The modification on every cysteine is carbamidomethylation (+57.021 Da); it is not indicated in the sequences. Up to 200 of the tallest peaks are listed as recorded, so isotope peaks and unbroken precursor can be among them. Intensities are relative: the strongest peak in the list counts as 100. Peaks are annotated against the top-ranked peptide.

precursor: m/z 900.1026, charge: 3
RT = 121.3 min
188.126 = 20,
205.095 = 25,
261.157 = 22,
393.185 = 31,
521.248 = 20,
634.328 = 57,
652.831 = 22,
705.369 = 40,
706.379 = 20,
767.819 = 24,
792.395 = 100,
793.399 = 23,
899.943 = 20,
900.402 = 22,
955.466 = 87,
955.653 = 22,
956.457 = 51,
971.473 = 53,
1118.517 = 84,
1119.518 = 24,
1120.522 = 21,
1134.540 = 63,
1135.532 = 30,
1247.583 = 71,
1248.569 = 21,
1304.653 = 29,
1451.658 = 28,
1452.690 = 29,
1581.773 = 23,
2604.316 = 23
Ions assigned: 792.395 y7; 955.466 y8; 1118.517 y9; 1247.583 y10; 1134.540 b10; 634.328 y5; 971.473 b9; 705.369 y6; 393.185 y3; 1304.653 b12; 1451.658 y12; 205.095 internal-GF; 1119.518 y9 isotope; 793.399 y7 isotope; 1120.522 y9 2nd isotope; 521.248 y4; 706.379 y6 isotope
ID: VPSLMDSQLYLGFEYYSAIQSMR, high
PTMs: none | Formula: C122H184N28O37S2 | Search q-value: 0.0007 | Neutral mass: 2697.286 Da

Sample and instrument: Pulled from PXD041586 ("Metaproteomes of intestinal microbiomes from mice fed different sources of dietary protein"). Sample details: strain: C57BL/6J; material: feces; treatment: 20% casein protein diet. Digestion: trypsin. MS2 spectra: HCD, acquired on Q Exactive HF.